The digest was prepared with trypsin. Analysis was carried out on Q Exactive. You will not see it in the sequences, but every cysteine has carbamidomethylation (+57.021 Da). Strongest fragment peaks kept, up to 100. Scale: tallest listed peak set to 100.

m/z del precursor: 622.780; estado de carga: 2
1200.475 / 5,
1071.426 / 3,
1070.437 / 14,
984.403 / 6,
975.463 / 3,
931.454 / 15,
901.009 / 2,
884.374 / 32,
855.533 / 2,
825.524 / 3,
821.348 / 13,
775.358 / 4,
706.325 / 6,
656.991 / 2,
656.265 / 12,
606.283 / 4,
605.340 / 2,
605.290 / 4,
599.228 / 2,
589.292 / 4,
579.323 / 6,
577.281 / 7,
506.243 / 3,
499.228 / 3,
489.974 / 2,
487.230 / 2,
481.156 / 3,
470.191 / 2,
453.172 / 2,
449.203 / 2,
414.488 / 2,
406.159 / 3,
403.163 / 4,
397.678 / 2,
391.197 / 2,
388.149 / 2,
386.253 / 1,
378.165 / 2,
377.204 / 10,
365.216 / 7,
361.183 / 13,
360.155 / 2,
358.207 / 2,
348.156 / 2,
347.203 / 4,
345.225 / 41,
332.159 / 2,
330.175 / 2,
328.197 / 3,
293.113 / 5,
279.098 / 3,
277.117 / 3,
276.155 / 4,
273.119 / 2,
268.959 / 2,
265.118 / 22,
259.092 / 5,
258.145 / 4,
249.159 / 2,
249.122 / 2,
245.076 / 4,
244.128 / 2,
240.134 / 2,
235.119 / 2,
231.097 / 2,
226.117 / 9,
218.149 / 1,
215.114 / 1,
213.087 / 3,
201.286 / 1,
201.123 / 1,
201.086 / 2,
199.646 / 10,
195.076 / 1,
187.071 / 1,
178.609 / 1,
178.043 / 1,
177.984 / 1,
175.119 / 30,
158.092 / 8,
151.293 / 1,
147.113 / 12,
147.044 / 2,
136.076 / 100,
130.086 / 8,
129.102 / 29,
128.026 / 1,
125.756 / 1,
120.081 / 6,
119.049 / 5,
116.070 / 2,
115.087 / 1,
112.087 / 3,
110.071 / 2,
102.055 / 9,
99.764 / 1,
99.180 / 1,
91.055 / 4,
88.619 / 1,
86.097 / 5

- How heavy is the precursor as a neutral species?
  Neutral mass: 1243.545 Da; formula: (m/z − 1.00728) × 2.

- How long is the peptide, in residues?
  Peptide length = 11 residues.

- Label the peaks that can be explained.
  175.12 y1 +R | 361.18 y3 +AD | 589.29 y5 +ID | 775.36 y7 +AD | 931.45 y8 +R | 656.27 b6 | 884.37 b8 +ID | 1070.44 b10 +AD | 158.09 y1-NH3 | 273.12 y2-NH3 | 453.17 b4-NH3 | 86.10 imm. L/I | 112.09 imm. R-NH3

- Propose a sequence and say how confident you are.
  [Gln->pyro-Glu]-QSDRADIDADR [very strong, 99%]
Apparently also in the isolation window: YEEDKNTYDEAETEK (3+), giving 147.11 y1 | 276.16 y2 | 293.11 b2 | 377.20 y3 | 506.24 y4 | 577.28 y5 | 706.33 y6 | 821.35 y7